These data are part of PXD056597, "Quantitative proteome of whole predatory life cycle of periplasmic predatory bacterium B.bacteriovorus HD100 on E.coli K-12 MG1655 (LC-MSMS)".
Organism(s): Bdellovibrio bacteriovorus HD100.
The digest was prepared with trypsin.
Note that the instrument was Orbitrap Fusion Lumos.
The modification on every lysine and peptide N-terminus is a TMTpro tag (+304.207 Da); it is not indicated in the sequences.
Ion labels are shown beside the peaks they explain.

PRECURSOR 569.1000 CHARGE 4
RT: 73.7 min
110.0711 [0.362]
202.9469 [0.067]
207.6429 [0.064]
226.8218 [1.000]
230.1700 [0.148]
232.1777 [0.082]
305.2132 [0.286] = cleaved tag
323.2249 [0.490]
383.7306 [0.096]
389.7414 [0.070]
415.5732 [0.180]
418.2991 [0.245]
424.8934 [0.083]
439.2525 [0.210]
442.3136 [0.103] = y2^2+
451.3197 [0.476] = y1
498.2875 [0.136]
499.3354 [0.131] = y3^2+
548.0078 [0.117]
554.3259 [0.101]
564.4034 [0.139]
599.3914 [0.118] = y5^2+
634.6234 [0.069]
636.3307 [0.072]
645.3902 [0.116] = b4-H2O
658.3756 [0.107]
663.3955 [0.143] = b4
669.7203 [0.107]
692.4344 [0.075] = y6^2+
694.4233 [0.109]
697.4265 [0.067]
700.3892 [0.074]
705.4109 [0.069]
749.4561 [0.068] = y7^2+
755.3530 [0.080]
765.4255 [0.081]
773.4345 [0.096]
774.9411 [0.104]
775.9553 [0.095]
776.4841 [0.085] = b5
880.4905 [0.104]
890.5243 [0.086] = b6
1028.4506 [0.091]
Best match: TLGSINWSLNKK
Estimated confidence: 98%
Chemical formula: C85[13C]21H176N20[15N]6O27
Monoisotopic mass: 2272.3725 Da
Precursor error: -0.7 ppm
Intensity explained: 26%
From protein: histidine kinase (cheA, Q6MHS1)
Species: Bdellovibrio bacteriovorus
Order not shown by the fragments: T1-S4, S8-L9